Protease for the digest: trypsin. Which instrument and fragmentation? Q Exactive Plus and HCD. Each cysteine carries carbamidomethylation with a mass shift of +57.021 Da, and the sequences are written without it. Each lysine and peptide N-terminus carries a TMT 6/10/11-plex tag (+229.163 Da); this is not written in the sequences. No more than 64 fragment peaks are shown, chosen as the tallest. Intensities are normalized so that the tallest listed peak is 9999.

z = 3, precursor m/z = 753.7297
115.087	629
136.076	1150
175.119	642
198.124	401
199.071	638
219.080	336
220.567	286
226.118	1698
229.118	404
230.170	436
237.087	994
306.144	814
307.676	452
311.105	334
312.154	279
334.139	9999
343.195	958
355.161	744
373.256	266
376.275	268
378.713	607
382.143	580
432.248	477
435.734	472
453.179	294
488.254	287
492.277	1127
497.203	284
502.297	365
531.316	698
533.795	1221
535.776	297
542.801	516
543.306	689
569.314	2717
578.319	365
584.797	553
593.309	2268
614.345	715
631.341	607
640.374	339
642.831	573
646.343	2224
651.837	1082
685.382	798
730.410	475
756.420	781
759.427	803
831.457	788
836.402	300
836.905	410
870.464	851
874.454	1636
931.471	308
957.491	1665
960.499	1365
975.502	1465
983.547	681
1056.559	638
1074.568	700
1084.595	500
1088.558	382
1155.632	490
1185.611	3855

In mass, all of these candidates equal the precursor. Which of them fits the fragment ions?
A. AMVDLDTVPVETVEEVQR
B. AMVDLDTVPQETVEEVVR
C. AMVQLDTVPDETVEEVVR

AMVDLDTVPQETVEEVVR, listed as B. Matched b and y ions by option: 12 for A, 17 for B and 9 for C.

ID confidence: almost certain, 99%
Peak identities:
ion	m/z
y(1)	175.119
tag ion	230.170
internal-PQE	355.161
y(3)	373.256
b(2)	432.248
y(4)	502.297
b(3)	531.316
y(9)-H2O(2+)	535.776
y(10)-NH3(2+)	584.797
y(10)(2+)	593.309
y(5)	631.341
b(4)	646.343
y(6)	730.410
b(5)	759.427
y(7)	831.457
b(6)	874.454
b(7)-H2O	957.491
y(8)	960.499
b(7)	975.502
b(8)-H2O	1056.559
b(8)	1074.568
y(9)	1088.558
y(10)	1185.611